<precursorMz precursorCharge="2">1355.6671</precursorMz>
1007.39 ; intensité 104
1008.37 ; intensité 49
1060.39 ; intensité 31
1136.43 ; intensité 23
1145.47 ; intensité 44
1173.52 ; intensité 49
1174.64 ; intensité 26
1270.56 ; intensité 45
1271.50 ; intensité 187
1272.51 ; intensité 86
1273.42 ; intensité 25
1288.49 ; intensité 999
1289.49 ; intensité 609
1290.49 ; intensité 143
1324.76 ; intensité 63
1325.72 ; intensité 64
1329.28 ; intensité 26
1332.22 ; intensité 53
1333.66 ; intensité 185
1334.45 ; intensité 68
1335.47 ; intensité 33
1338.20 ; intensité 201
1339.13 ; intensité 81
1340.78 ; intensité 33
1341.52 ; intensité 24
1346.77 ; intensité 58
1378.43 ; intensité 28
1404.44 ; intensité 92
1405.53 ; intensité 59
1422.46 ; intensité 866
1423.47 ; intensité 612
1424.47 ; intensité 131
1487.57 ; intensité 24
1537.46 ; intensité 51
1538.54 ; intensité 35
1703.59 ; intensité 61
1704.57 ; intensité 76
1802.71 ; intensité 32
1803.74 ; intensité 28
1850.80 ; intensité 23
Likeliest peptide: RLEFWQSLIDAQSEVTTSSQQTR (90%)
Molecular formula: C116H184N34O41; Error: -6.0 ppm; Matched intensity: 80%; Bond coverage: 8 of 22; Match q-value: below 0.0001; Organism: Bemisia tabaci; Precursor neutral mass: 2709.320 Da
Ion assignments: y9 1007.39, y10 1136.43, y13 1422.46, y14 1537.46, y17 1850.80, b8 1060.39, b9 1173.52, b10 1288.49, b12 1487.57, b14 1703.59, b15 1802.71, y12-H2O 1333.66, y13-H2O 1404.44, b10-H2O 1270.56, b10-NH3 1271.50, b11-H2O 1341.52, a9 1145.47, y9 13C 1008.37, b9 13C 1174.64, b10-NH3 13C 1272.51, b10 13C 1289.49, y13 13C 1423.47, y14 13C 1538.54, b14 13C 1704.57, b15 13C 1803.74

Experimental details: The sample was obtained from Bemisia tabaci. Recorded for this sample: material: whole adult insects; medium: cotton seedlings. Peptides were produced with trypsin as the protease. MS instrument: LTQ Orbitrap Velos. MS2 resolution: low (0.5 m/z tolerance).